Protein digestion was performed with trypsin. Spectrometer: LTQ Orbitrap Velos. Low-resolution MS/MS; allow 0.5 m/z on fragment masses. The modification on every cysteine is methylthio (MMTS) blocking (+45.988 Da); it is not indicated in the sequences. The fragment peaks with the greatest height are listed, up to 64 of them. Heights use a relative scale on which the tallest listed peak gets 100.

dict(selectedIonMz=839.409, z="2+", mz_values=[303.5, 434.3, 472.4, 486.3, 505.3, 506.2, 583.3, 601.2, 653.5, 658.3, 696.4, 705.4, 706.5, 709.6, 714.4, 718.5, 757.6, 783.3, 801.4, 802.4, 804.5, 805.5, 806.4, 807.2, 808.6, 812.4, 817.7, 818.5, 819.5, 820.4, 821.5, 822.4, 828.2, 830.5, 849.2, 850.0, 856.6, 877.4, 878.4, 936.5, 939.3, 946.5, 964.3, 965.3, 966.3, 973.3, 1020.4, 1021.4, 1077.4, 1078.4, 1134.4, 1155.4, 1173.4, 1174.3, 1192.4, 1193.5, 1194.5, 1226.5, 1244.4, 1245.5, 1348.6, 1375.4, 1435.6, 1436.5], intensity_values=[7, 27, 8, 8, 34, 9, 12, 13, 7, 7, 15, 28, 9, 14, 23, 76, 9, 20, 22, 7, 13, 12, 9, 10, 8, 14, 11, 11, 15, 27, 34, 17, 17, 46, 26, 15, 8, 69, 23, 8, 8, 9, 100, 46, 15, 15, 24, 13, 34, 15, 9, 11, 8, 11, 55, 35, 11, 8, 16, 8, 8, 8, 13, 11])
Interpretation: LESGVDLSGDSLAMQR
Confidence: 0.50
Competing matches: IESGVDLSGDSLAMQR (0.50)
The sequence fits with Ile and with Leu.
Peak annotations (best match): 486.3 b5 | 505.3 y4 | 506.2 y4 13C | 583.3 b6-18 | 601.2 b6 | 696.4 b7-18 | 705.4 y6 | 706.5 y6 13C | 714.4 b7 | 718.5 y14(2+) | 783.3 b8-18 or y15(2+) | 801.4 b8 | 820.4 y7 | 830.5 precursor-18(2+) | 877.4 y8 | 878.4 y8 13C | 964.3 y9 | 965.3 y9 13C | 973.3 b10 | 1077.4 y10 | 1078.4 y10 13C | 1173.4 b12 | 1192.4 y11 | 1193.5 y11 13C | 1226.5 b13-18 | 1244.4 b13 | 1245.5 b13 13C | 1348.6 y13 | 1435.6 y14 | 1436.5 y14 13C